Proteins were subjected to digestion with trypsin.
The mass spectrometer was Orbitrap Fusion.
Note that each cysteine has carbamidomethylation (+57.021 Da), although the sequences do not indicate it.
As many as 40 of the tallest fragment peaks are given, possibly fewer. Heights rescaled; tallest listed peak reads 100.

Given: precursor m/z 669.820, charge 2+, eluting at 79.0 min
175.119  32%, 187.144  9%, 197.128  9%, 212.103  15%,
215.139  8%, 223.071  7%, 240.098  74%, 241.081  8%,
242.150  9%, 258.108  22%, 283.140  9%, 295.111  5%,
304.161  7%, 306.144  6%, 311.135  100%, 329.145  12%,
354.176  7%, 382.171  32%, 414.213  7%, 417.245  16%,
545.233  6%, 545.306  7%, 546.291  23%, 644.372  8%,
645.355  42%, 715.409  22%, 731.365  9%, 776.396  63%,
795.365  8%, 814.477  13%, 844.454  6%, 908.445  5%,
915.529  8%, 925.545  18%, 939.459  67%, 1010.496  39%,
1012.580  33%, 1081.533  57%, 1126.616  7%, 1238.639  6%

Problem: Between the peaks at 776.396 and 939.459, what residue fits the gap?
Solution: The step is 163.063; tyrosine (Y) has residue mass 163.063 and matches it.

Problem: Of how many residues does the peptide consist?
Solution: Residues: 11.

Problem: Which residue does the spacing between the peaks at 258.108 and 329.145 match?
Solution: Here the gap is 71.037, a match for alanine (A) with its residue mass of 71.037.

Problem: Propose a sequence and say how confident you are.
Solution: EQAAYMVELER
How sure: near certain, 99%
Not ruled out: none found

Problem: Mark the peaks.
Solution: {"175.12": "y(1)", "240.10": "b(2)-H2O", "241.08": "b(2)-NH3", "258.11": "b(2)", "295.11": "internal YM", "304.16": "y(2)", "306.14": "internal AAY", "311.14": "b(3)-H2O", "329.15": "b(3)", "382.17": "b(4)-H2O", "417.25": "y(3)", "545.23": "b(5)-H2O", "546.29": "y(4)", "645.36": "y(5)", "776.40": "y(6)", "939.46": "y(7)", "1010.50": "y(8)", "1081.53": "y(9)"}

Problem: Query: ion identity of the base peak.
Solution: That's b(3)-H2O at m/z 311.135, in other words the first 3 residues (EQA), charge 1+ after loss of water.